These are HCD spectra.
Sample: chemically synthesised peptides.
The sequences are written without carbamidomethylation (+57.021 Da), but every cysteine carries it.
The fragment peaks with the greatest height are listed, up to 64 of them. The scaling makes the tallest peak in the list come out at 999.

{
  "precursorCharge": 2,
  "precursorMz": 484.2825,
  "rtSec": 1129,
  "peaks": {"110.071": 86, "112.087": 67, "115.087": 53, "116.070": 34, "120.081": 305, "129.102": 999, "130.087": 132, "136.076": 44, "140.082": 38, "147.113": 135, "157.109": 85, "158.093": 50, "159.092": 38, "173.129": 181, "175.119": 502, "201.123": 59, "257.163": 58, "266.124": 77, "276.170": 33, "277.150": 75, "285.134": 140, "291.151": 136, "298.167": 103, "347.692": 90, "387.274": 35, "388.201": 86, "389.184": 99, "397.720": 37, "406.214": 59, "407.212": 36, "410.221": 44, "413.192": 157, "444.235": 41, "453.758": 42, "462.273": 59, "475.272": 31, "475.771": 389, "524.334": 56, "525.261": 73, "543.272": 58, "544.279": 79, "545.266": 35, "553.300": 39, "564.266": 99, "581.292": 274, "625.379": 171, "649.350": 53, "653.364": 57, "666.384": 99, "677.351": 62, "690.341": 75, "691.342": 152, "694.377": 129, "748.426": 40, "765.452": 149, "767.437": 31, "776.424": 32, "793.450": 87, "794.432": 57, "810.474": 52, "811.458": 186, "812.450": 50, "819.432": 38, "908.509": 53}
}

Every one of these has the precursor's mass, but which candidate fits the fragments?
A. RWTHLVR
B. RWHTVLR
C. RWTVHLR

RWTHLVR, choice A. Compare the matched b and y ions: 11 for A, 7 for B and 6 for C.

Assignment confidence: almost certain, 99%
Annotation: 175.119: y1 | 475.771: parent-17(2+) | 581.292: b4 | 811.458: y6 | 625.379: y5 | 765.452: a6 | 291.151: b4(2+) | 694.377: b5 | 564.266: b4-17 | 666.384: a5 | 347.692: b5(2+) | 793.450: b6 | 110.071: immonium H | 157.109: y1-18 | 112.087: immonium R-17 | 677.351: b5-17 | 257.163: y2-17 | 794.432: y6-17 | 524.334: y4 | 158.093: y1-17 | 444.235: b3 | 553.300: a4 | 159.092: immonium W | 397.720: y6-17(2+) | 387.274: y3 | 776.424: b6-17 | 475.272: parent-18(2+)